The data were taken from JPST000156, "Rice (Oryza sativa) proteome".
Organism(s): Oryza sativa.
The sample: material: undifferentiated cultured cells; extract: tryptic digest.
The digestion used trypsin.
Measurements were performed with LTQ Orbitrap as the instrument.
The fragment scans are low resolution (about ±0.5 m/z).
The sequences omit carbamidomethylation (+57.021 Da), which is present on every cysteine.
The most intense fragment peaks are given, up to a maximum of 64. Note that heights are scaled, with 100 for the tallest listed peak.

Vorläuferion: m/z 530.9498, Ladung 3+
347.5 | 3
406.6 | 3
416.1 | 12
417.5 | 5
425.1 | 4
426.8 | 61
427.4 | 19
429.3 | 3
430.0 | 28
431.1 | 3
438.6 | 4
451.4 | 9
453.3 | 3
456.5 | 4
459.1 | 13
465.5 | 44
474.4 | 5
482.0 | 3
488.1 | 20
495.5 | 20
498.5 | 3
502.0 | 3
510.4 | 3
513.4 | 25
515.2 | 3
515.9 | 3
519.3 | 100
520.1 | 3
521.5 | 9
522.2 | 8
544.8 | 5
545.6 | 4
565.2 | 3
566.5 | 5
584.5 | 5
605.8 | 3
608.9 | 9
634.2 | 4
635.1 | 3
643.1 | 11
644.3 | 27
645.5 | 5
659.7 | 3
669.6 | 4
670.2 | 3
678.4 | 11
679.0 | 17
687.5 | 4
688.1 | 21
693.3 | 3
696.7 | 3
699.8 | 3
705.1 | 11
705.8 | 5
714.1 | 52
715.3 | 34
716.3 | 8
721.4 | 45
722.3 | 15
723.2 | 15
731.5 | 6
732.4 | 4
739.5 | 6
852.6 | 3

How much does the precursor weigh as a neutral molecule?
M = (m/z − 1.00728) × 3 = 1589.828 Da.

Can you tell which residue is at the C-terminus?
K, that is, lysine.

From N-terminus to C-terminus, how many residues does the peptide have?
Peptide length = 15 residues.

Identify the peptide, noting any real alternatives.
ESGTKVHHANIQAAK
Match confidence: secure, 99%

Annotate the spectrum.
426.8  y8++
465.5  b9-H2O++
488.1  y14+++
495.5  y9++
513.4  y5-NH3+
608.9  y11++
644.3  y6+
645.5  y6+ M+1
678.4  b13-H2O++
688.1  y13++
714.1  b14-H2O++
721.4  b7-H2O+
722.3  b7-H2O+ M+1
723.2  b14++ or y14-NH3++
739.5  b7+

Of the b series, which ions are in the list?
b7.